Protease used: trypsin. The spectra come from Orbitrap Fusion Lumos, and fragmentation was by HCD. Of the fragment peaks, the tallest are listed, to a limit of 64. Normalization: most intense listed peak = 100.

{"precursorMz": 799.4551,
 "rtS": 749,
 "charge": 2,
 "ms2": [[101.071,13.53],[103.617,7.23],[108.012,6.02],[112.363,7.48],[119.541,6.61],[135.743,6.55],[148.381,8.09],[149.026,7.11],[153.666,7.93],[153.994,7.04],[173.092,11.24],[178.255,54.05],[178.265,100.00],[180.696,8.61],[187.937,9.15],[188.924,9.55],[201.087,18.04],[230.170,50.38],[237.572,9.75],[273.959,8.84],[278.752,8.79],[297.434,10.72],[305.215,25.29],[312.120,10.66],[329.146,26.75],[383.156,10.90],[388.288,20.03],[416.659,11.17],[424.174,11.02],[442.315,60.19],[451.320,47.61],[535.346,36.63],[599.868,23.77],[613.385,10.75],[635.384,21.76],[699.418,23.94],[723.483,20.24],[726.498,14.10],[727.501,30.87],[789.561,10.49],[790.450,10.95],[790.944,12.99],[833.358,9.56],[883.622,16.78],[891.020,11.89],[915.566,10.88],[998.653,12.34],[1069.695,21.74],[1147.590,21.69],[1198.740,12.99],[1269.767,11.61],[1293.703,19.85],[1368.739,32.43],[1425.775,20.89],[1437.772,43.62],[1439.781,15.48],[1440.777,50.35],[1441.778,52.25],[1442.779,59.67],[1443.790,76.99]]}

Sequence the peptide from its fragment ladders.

From precursor m/z 799.4551 and charge 2+, the neutral mass comes to 1596.896 Da.

y ladder, starting at 19.018 for water plus a proton, read from the C-terminus:
y1 451.320: +432.302 = K(+304.21)
y2 883.622: +432.302 = K(+304.21)
y3 998.653: +115.031 = D
y4 1069.695: +71.042 = A
y5 1198.740: +129.045 = E
y6 1269.767: +71.027 = A
Final y -> MH+: 328.14 = residues left unassigned

From the N-terminus, the b series, with one proton (1.007) as its origin:
b2 201.087: +200.080 = a gap that fits A + E (order open)
b3 329.146: +128.059 = Q
b? 1147.590: +818.444 = residues left unassigned
Step from the last b ion to MH+ less water: 432.30 = K(+304.21)

Sequence with mass gaps: <200.080>QAEADK[TMTpro]K[TMTpro].

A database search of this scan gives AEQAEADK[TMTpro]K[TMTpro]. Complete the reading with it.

AE accounts for the 200.080 gap (calc. 200.080).
Calculated mass 1596.897 Da; observed 1596.896 Da.

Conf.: 0.99
Interpreted peaks: 101.07 [immonium Q] | 173.09 [a2] | 201.09 [b2] | 305.22 [intact tag] | 312.12 [b3-NH3] | 329.15 [b3] | 383.16 [b4-NH3] | 451.32 [y1] | 535.35 [y4++] | 599.87 [y5++] | 635.38 [y6++] | 699.42 [y7++] | 790.45 [precursor-H2O++] | 790.94 [precursor-NH3++] | 883.62 [y2] | 998.65 [y3] | 1069.70 [y4] | 1147.59 [b8] | 1198.74 [y5] | 1269.77 [y6]